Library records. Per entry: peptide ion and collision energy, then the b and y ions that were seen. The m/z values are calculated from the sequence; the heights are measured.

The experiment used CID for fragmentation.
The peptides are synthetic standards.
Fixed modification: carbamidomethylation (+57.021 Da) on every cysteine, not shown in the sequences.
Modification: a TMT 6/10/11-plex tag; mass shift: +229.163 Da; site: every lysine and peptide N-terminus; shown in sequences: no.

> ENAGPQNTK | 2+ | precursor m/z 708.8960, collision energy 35
359.213	37	b1+
360.216	9	y4++
376.276	33	y1+
408.742	3	y5++
473.256	47	b2+
477.323	24	y2+
544.293	67	b3+
591.366	41	y3+
601.314	53	b4+
698.367	1	b5+
816.478	58	y5+
826.426	24	b6+
873.499	100	y6+
940.469	24	b7+
944.536	36	y7+
1041.516	24	b8+
1058.579	59	y8+

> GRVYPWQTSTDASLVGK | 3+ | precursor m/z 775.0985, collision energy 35
353.216	1	b4++
376.276	22	y1+
401.742	2	b5++
402.263	1	y6++
433.297	69	y2+
443.293	4	b2+
494.782	3	b6++
532.366	58	y3+
542.361	4	b3+
553.816	10	y9++
558.811	11	b7++
604.340	3	y10++
609.335	11	b8++
645.450	26	y4+
652.851	9	b9++
668.370	4	y11++
703.375	17	b10++
705.424	17	b4+
732.482	51	y5+
760.888	100	b11++
761.409	58	y12++
796.407	38	b12++
802.477	4	b5+
803.519	36	y6+
809.936	3	y13++
839.923	63	b13++
891.467	2	y14++
896.465	65	b14++
918.546	10	y7+
941.001	6	y15++
945.999	76	b15++
974.510	17	b16++
988.557	4	b6+
1019.052	1	y16++
1019.593	8	y8+
1106.625	4	y9+
1116.615	3	b7+
1207.673	6	y10+
1217.663	2	b8+
1520.770	1	b11+
1521.811	1	y12+

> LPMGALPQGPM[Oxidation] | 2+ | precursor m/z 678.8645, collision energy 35
263.106	6	y2+
320.127	8	y3+
343.254	5	b1+
545.239	88	y5+
571.348	4	b3+
628.369	2	b4+
658.323	11	y6+
699.406	10	b5+
786.381	2	y8+
812.490	100	b6+
909.543	1	b7+
1014.475	9	y10+
1037.602	14	b8+
1094.623	11	b9+

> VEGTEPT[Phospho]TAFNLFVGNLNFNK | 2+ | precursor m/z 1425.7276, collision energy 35
458.281	8	b2+
490.319	5	y2+
515.303	2	b3+
616.350	10	b4+
637.387	5	y3+
697.903	2	y10++
745.393	46	b5+
751.430	10	y4+
754.925	3	y11++
828.459	6	y12++
842.446	4	b6+
864.514	9	y5+
914.501	4	y14++
978.557	15	y6+
1005.008	11	y15++
1023.460	8	b7+
1035.578	40	y7+
1053.535	11	y16++
1118.056	14	y17++
1124.507	3	b8+
1134.647	29	y8+
1168.580	11	y18++
1195.545	9	b9+
1197.091	11	y19++
1261.612	19	y20++
1281.715	31	y9+
1342.613	13	b10+
1394.799	100	y10+
1456.656	8	b11+
1508.842	15	y11+
1569.740	5	b12+
1655.911	17	y12+
1716.808	6	b13+
1726.948	15	y13+
1815.877	5	b14+
1827.995	17	y14+
1872.898	6	b15+
1986.941	7	b16+

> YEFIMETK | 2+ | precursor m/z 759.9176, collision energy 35
376.276	18	y1+
393.234	22	b1+
477.323	45	y2+
522.276	63	b2+
606.366	28	y3+
669.345	59	b3+
737.406	100	y4+
782.429	51	b4+
850.491	38	y5+
913.469	31	b5+
997.559	62	y6+
1042.512	47	b6+
1126.602	35	y7+
1143.559	13	b7+

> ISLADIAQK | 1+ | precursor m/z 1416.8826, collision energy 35
430.286	7	b2+
504.334	15	y2+
543.370	9	b3+
575.371	30	y3+
614.407	11	b4+
688.456	62	y4+
729.434	100	b5+
803.482	14	y5+
842.518	32	b6+
874.520	9	y6+
913.556	26	b7+
987.604	6	y7+
1041.614	25	b8+
1074.636	24	y8+

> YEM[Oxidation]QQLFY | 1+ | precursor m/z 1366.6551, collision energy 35
393.234	1	b1+
522.276	11	b2+
669.312	4	b3+
797.370	8	b4+
925.429	31	b5+
974.429	60	y7+
1038.513	56	b6+
1185.581	100	b7+

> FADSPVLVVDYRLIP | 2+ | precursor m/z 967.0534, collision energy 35
377.239	7	b1+
448.276	5	b2+
498.340	2	y4+
563.303	49	b3+
650.335	12	b4+
661.403	79	y5+
747.387	2	b5+
776.430	4	y6+
778.938	2	y14++
796.438	19	b12++
846.456	13	b6+
852.980	21	b13++
875.499	7	y7+
909.522	100	b14++
974.567	1	y8+
1058.608	12	b8+
1087.651	2	y9+
1157.677	6	b9+
1272.704	60	b10+
1283.772	10	y11+
1370.804	43	y12+
1485.831	4	y13+
1556.868	4	y14+

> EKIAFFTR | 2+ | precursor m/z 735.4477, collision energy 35
276.167	6	y2+
359.213	27	b1+
377.716	3	y6++
423.235	12	y3+
450.800	47	b4++
524.334	65	b5++
556.345	100	y7++
570.303	19	y4+
597.868	87	b6++
641.341	33	y5+
648.392	67	b7++
716.471	38	b2+
754.425	21	y6+
829.555	29	b3+
900.592	39	b4+
1047.660	33	b5+
1111.682	28	y7+
1194.729	32	b6+
1295.776	47	b7+

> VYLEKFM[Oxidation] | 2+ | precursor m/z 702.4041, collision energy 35
329.239	2	b1+
492.302	1	b2+
546.347	3	b5++
605.386	4	b3+
619.881	5	b6++
670.380	100	y3+
734.429	1	b4+
1075.570	2	y6+

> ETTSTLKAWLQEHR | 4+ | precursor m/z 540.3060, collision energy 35
175.119	3	y1+
285.143	2	y4++
312.178	7	y2+
341.685	6	y5++
432.917	2	y8+++
434.725	8	y6++
441.220	10	y3+
460.260	2	b2+
470.243	10	y7++
504.295	6	y10+++
533.305	1	y11+++
561.308	6	b3+
569.279	37	y4+
600.670	1	y13+++
610.369	45	b7++
645.887	100	b8++
648.340	19	b4+
662.035	8	b13+++
682.363	38	y5+
705.414	9	y9++
738.927	31	b9++
749.388	7	b5+
755.938	4	y10++
795.469	11	b10++
799.454	3	y11++
859.498	2	b11++
868.442	8	y6+
924.019	4	b12++
939.480	5	y7+

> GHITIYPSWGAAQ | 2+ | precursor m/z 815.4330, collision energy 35
346.172	2	y4+
424.251	2	b2+
457.768	3	b6++
506.295	2	b7++
532.251	7	y5+
537.335	6	b3+
549.811	3	b8++
619.283	3	y6+
638.382	6	b4+
642.851	7	b9++
671.361	34	b10++
672.341	2	y12++
706.880	87	b11++
716.336	53	y7+
742.398	65	b12++
751.466	51	b5+
879.400	31	y8+
914.530	100	b6+
992.484	1	y9+
1011.582	2	b7+
1093.531	2	y10+
1098.615	11	b8+
1284.694	8	b9+
1341.715	2	b10+
1412.752	4	b11+
1483.790	4	b12+